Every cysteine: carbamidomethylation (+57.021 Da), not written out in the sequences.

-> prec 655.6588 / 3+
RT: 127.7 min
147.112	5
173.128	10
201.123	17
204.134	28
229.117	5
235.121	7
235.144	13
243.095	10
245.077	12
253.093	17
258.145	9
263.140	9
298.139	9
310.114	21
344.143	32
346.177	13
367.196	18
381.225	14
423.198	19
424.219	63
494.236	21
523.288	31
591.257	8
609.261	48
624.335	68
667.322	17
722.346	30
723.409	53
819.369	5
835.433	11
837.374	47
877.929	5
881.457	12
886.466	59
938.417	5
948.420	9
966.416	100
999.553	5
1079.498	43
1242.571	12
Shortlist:
* DHGLADLDELYVTVGYGK: tentative
* DHGIADLDELYVTVGYGK: tentative
I/L variants: identical fragment masses.
Fragment annotation, assuming the first: y1 at 147.112; internal VT-CO at 173.128; internal VT at 201.123; y2 at 204.134; internal DL at 229.117; internal YV-CO at 235.144; internal DE at 245.077; b2 at 253.093; internal TVG at 258.145; internal YV at 263.140; b3 at 310.114; internal DLD at 344.143; y3 at 367.196; b4 at 423.198; y4 at 424.219; b5 at 494.236; y5 at 523.288; b6-H2O at 591.257; b6 at 609.261; y6 at 624.335; b7 at 722.346; y7 at 723.409; b8-H2O at 819.369; b8 at 837.374; y8 at 886.466; a9 at 938.417; b9 at 966.416; y9 at 999.553; b10 at 1079.498; b11 at 1242.571

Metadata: Conditions of this sample: organism: Bdellovibrio bacteriovorus; material: cells; extract: whole cell extract; method: Q Exactive, HCD, 120 min gradient. The digesting enzyme was trypsin. How were the ions fragmented? By HCD.